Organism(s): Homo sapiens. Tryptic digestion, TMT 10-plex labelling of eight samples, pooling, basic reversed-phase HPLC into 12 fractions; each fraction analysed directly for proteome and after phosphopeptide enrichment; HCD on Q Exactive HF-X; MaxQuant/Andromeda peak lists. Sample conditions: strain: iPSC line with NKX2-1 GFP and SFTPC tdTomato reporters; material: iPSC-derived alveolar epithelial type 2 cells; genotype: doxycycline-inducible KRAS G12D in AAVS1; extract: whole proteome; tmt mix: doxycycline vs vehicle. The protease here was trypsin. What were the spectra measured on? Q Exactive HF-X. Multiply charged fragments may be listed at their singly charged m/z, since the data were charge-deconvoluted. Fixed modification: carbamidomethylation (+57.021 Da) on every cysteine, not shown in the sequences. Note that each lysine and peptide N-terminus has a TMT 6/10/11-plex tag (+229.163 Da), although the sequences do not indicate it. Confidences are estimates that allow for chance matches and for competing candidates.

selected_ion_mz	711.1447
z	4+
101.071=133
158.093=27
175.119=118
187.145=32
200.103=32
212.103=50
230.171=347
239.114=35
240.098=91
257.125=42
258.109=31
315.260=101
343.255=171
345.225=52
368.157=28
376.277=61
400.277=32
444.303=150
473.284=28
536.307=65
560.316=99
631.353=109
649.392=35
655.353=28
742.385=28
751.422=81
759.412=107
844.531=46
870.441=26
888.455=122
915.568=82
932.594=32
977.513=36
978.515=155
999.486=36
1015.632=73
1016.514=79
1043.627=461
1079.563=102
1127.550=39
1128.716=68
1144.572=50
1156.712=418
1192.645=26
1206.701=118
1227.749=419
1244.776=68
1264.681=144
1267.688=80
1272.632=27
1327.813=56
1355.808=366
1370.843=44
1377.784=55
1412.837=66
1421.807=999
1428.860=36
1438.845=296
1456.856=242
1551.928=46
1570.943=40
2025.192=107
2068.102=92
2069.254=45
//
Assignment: EKQAQLAQTLQQQEQASQGLR, almost certain
Mods: only the fixed ones | Formula: C114[13C]8H207N35[15N]2O40 | Monoisotopic mass: 2840.5510 Da | Precursor mass error: -0.5 ppm | Bond coverage: 17 of 20 | Source protein: Nuclear mitotic apparatus protein 1 (NUMA1, Q14980) | Residues: 530-550 | Observed mass: 2840.550 Da
Ion assignments: 101.071 [imm Q]; 158.093 [y1-NH3]; 175.119 [y1]; 200.103 [internal-QA]; 230.171 [cleaved tag]; 240.098 [internal-QE-H2O]; 257.125 [internal-QQ]; 258.109 [internal-QE]; 345.225 [y3]; 473.284 [y4]; 560.316 [y5]; 631.353 [y6]; 742.385 [y7-NH3]; 759.412 [y7]; 844.531 [b3]; 870.441 [y8-H2O]; 888.455 [y8]; 915.568 [b4]; 999.486 [y9-NH3]; 1015.632 [a5]; 1016.514 [y9]; 1043.627 [b5]; 1127.550 [y10-NH3]; 1128.716 [a6]; 1144.572 [y10]; 1156.712 [b6]; 1227.749 [b7]; 1272.632 [y11]; 1327.813 [a8]; 1355.808 [b8]; 1428.860 [a9]; 1438.845 [b9-H2O]; 1456.856 [b9]; 1551.928 [b10-H2O]